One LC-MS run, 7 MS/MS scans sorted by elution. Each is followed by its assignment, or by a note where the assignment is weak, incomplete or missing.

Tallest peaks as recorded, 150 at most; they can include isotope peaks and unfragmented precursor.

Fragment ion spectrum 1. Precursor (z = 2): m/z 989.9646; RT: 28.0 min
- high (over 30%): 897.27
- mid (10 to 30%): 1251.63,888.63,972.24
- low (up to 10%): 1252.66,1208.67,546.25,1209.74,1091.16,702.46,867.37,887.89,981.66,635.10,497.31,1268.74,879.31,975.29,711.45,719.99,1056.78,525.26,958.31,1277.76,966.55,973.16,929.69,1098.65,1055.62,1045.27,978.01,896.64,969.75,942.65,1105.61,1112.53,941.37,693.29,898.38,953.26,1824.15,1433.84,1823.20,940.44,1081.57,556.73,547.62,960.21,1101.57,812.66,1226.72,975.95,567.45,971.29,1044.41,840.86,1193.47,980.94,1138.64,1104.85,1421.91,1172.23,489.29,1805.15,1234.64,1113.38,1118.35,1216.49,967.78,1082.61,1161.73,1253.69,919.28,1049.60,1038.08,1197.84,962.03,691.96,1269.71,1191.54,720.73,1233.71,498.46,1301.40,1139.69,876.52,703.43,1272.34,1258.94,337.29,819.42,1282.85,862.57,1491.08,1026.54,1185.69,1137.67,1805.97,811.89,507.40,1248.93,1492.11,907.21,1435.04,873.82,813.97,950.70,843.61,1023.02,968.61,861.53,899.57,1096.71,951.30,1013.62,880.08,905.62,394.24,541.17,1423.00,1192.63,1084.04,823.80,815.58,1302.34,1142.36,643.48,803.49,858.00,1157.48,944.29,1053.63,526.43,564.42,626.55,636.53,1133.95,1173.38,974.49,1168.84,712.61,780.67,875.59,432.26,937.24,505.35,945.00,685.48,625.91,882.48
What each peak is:
546.25: y6
702.46: y7 +R
888.63: y9 +GE
1098.65: y11 +PP[Oxidation]
1268.74: y13 +P[Oxidation]G
635.10: y13++
719.99: y15++ +GL
897.27: y19++
711.45: b8
1277.76: b14
1433.84: b15 +R
1251.63: y13-NH3
693.29: b8-H2O
703.43: y7 iso1
712.61: b8 iso1
1252.66: y13-NH3 iso1
1269.71: y13 iso1
Best hit: GEP[Oxidation]GPSGLP[Oxidation]GPP[Oxidation]GERGGP[Oxidation]GSR
Confidence: favoured, 70%

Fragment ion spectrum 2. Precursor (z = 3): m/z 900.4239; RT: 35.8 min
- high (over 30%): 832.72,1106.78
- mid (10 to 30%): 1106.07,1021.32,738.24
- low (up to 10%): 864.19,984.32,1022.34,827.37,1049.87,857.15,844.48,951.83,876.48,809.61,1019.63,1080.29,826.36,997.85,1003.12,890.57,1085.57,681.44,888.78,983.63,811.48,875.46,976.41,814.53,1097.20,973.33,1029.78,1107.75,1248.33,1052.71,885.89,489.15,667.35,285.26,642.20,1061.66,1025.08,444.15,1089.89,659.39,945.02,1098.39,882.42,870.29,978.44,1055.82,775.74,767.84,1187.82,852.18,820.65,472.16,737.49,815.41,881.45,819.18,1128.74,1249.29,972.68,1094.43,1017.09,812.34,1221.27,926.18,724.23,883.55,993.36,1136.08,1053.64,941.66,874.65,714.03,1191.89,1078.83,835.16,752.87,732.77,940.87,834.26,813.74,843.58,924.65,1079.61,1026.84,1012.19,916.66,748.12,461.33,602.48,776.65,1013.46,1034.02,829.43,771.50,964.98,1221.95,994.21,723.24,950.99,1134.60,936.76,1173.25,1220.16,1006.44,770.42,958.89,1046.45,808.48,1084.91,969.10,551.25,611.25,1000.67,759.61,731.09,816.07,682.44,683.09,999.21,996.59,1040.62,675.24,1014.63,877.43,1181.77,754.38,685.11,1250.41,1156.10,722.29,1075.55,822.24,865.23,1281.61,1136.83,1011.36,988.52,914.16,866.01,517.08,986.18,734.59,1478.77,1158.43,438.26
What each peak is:
667.35: y7
811.48: y9 +GS
1052.71: y12 +GAI
1021.32: y23++
1106.07: y25++ +P[Oxidation]G
1248.33: y28++ +P[Oxidation]GN
832.72: y28+++
489.15: b5
973.33: b22++
1097.20: y25-H2O++
738.24: b8-H2O
812.34: y9 iso1
1053.64: y12 iso1
Best hit: GFP[Oxidation]GNP[Oxidation]GPP[Oxidation]GSP[Oxidation]GAAGHQGAIGSP[Oxidation]GPAGPR
Confidence: outside chance, 30%

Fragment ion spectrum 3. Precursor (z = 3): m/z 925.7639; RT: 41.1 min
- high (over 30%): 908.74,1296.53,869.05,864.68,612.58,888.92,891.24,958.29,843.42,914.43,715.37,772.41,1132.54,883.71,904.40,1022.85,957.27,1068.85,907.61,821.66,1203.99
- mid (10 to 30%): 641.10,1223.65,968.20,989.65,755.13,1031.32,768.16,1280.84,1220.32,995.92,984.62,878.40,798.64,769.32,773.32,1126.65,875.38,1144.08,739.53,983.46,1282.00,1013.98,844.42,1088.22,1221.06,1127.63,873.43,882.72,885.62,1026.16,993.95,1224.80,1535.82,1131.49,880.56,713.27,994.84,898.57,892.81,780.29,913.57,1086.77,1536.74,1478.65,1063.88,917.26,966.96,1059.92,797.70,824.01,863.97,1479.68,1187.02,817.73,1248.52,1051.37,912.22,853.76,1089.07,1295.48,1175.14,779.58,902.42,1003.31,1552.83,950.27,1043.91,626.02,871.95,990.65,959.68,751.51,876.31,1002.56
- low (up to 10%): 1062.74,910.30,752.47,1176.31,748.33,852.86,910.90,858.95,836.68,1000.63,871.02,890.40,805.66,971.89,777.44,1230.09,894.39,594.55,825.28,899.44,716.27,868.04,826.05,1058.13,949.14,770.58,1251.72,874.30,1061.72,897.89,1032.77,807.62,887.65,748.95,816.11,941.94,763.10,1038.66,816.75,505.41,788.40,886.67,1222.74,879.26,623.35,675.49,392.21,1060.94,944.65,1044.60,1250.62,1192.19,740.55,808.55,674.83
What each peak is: none
Best hit: unassigned

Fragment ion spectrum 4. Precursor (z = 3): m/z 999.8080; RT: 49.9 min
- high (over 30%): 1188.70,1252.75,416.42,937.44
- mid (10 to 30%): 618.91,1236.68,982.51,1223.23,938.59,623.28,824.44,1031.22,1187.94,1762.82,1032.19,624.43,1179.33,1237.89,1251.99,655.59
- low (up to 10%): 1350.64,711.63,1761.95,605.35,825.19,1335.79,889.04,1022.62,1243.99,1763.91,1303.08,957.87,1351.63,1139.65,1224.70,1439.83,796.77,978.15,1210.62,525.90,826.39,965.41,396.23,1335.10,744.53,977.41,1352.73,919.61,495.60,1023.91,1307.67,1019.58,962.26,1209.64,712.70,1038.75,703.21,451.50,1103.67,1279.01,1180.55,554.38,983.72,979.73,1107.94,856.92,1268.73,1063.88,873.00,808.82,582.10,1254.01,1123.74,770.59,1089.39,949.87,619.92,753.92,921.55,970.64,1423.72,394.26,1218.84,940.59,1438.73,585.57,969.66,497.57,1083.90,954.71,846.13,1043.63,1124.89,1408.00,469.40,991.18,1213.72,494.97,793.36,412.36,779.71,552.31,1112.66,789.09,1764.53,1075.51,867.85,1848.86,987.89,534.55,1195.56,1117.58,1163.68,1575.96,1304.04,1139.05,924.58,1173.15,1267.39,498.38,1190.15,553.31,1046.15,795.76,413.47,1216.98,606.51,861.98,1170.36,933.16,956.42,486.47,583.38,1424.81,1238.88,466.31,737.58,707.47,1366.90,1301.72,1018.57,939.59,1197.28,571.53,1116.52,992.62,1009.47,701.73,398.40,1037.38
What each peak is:
554.38: y6
655.59: y7 +T
937.44: y10 +PGQ
1236.68: y13 +P[Oxidation]GE
618.91: y13++
824.44: y18++
1187.94: y25++
1251.99: y27++ +GA
396.23: b5
552.31: b7 +VG
623.28: b8 +A
793.36: b10 +P[Oxidation]G
1018.57: b12 +PQ
1075.51: b13 +G
1350.64: b15 +FQ
1761.95: b20
1031.22: b23++ +P[Oxidation]GE
1179.33: y25-H2O++
605.35: b8-H2O
606.51: b8-H2O iso1
938.59: y10 iso1
1351.63: b15 iso1
Best hit: GPP[Oxidation]GAVGAP[Oxidation]GPQGFQGPAGEP[Oxidation]GEPGQTGPAGPR
Confidence: outside chance, 35%

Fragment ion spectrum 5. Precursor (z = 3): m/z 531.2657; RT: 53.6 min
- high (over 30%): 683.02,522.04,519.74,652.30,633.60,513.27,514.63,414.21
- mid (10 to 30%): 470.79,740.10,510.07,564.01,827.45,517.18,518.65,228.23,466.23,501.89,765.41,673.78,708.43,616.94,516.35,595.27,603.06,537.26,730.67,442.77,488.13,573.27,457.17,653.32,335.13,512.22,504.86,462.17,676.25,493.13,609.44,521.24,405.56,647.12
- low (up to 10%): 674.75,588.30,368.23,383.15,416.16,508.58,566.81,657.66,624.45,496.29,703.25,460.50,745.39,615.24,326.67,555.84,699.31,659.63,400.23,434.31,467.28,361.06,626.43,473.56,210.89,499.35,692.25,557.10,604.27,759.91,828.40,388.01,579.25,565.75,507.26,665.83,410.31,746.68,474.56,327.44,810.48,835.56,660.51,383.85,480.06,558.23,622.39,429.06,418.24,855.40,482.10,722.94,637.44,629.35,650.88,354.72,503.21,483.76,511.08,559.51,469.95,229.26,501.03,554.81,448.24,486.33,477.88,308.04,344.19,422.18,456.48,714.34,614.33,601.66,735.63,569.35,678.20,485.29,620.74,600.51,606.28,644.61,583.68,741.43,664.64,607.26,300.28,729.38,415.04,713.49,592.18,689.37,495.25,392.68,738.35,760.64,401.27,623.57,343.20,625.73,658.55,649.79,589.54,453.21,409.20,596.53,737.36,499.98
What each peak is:
335.13: y2 +M[Carbamidomethyl]K
466.23: y3 +M
537.26: y4 +A
652.30: y5 +D
765.41: y6 +L
383.15: y6++
512.22: y8++ +EE
633.60: y10++ +KN
683.02: y11++ +V
740.10: y12++ +N
827.45: b7
414.21: b7++
470.79: b8++ +L
564.01: b10++ +DA
228.23: b2 or b4++
467.28: y3 iso1
653.32: y5 iso1
828.40: b7 iso1
Best hit: LNVKNEELDAMM[Carbamidomethyl]K
Confidence: uncertain, 55%
Runners-up: LNVKNEELDAM[Carbamidomethyl]MK (outside chance, 10%); LNVKNEELDAMMK[Carbamidomethyl] (outside chance, 5%)

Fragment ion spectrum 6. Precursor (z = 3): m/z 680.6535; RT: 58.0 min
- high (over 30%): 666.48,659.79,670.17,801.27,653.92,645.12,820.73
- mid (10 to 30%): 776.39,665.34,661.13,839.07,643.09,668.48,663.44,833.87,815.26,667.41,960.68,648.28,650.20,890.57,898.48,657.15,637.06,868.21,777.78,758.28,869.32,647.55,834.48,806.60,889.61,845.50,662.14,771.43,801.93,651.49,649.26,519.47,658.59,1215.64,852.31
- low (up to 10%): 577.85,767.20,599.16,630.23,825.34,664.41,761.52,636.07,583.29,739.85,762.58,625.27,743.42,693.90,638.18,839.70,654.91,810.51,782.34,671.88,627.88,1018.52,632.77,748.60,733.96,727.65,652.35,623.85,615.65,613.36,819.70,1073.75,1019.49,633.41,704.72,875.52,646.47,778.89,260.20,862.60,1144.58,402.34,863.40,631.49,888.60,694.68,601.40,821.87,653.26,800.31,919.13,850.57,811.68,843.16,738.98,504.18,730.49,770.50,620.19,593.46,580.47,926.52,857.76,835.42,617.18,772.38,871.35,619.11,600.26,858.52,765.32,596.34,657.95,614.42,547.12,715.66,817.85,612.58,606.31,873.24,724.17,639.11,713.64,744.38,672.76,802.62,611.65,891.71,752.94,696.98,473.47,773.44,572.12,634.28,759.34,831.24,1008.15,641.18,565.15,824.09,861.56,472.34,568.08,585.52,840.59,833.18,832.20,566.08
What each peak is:
519.47: y4
648.28: y5 +E
889.61: y7 +LQ
1018.52: y8 +E
583.29: y9++ +M[Oxidation]
647.55: y10++ +K
833.87: y13++ +DEE
599.16: y14+++ +K
875.52: b7
761.52: b12++
630.23: y5-H2O
776.39: y6 or y12++
Best hit: [Carbamyl]-AMKDEEKM[Oxidation]ELQEMQLK
Confidence: outside chance, 15%
Runners-up: AMK[Carbamyl]DEEKM[Oxidation]ELQEMQLK (outside chance, 15%); AMKDEEK[Carbamyl]M[Oxidation]ELQEMQLK (outside chance, 10%)

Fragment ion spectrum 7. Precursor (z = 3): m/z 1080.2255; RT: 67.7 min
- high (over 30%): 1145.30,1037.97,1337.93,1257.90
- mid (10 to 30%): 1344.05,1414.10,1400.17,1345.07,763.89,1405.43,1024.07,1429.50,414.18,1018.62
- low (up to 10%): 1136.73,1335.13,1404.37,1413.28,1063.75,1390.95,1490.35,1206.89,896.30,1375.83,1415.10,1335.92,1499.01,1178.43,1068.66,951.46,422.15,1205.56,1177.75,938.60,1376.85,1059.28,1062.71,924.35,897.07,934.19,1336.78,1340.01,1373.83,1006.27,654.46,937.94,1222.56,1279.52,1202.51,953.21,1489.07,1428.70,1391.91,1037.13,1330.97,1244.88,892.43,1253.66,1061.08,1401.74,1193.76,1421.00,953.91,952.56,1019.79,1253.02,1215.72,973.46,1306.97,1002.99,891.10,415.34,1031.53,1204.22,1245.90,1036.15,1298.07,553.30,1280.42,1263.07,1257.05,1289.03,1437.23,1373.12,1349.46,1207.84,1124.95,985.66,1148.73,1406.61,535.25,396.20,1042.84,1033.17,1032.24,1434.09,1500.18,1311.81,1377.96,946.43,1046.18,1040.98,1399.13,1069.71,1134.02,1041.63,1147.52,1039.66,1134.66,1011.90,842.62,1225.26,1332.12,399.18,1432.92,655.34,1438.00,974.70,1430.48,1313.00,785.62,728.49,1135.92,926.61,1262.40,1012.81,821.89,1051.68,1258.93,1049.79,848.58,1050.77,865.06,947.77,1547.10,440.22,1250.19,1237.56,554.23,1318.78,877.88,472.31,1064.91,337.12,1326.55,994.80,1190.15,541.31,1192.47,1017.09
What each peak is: none
Best hit: no reliable match

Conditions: The sample analysed here came from Mus musculus. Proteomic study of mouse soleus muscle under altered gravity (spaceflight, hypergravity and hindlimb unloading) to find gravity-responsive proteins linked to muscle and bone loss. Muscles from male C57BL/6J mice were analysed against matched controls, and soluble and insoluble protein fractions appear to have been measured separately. Proteolysis: trypsin. Note that the instrument was LTQ Orbitrap Elite. MS2 resolution: low (0.5 m/z tolerance).